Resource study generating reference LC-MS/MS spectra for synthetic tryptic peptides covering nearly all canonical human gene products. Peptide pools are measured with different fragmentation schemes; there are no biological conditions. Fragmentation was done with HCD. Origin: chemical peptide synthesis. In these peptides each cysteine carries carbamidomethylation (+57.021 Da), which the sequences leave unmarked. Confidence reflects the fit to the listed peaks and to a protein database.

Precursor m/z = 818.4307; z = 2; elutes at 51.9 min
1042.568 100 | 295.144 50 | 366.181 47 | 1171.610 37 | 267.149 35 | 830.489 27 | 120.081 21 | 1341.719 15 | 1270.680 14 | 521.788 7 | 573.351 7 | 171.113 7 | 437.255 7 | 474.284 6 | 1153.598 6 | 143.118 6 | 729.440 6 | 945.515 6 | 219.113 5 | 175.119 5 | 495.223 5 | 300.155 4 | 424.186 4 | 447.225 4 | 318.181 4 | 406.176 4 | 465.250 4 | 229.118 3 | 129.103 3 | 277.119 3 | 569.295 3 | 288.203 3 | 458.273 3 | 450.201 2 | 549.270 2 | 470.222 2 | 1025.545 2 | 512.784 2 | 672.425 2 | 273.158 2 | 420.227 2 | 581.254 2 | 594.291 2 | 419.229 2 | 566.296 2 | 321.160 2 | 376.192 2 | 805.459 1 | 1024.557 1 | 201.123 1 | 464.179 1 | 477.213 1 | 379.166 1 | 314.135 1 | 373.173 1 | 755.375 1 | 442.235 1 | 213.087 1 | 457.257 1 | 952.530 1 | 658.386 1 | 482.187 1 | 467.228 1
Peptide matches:
- FFAVEPDTGVVWLR	99%
Formula: C79H114N18O20
Calculated monoisotopic mass: 1634.8457 Da
Intensity explained: 90%
Backbone bonds with an ion: 12 of 13
Precursor neutral mass: 1634.847 Da
Peak assignments: 120.081 is imm(F); 143.118 is int. AV-CO; 171.113 is int. AV; 175.119 is y1; 201.123 is int. VE-CO; 213.087 is int. PD; 219.113 is int. FA; 229.118 is int. VE; 267.149 is a2; 288.203 is y2; 295.144 is b2; 300.155 is int. AVE; 314.135 is int. PDT; 318.181 is int. FAV; 366.181 is b3; 373.173 is int. DTGV; 437.255 is a4; 447.225 is int. FAVE; 457.257 is y3-NH3; 465.250 is b4; 470.222 is int. PDTGV; 474.284 is y3; 512.784 is y9-H2O^2+; 521.788 is y9^2+; 566.296 is a5; 569.295 is int. PDTGVV; 573.351 is y4; 594.291 is b5; 672.425 is y5; 729.440 is y6; 830.489 is y7; 945.515 is y8; 1024.557 is y9-H2O; 1025.545 is y9-NH3; 1042.568 is y9; 1153.598 is y10-H2O; 1171.610 is y10; 1270.680 is y11; 1341.719 is y12